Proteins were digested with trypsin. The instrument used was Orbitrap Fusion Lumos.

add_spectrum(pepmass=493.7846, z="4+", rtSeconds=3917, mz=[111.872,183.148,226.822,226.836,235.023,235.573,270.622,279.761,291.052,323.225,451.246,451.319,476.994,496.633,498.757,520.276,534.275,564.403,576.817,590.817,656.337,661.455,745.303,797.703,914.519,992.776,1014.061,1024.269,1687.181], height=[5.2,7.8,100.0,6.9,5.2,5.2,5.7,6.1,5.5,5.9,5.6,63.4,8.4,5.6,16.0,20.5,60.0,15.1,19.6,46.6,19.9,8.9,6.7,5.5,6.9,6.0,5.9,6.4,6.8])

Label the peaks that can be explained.
451.319: y1; 564.403: y2; 661.455: y3; 498.757: b5++; 534.275: b6++; 590.817: b7++; 656.337: b8++

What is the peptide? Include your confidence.
  [TMTpro]-DREYQAIMPLK[TMTpro]	99%

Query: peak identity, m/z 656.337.
The signal at m/z 656.337 is annotated b8++: the first 8 residues (DREYQAIM), charge 2+.

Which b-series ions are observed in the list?
b5, b6, b7 and b8.

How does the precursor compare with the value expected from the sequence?
Theoretical m/z = 493.7850, thus error = -0.8 ppm.

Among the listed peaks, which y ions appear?
y1, y2 and y3.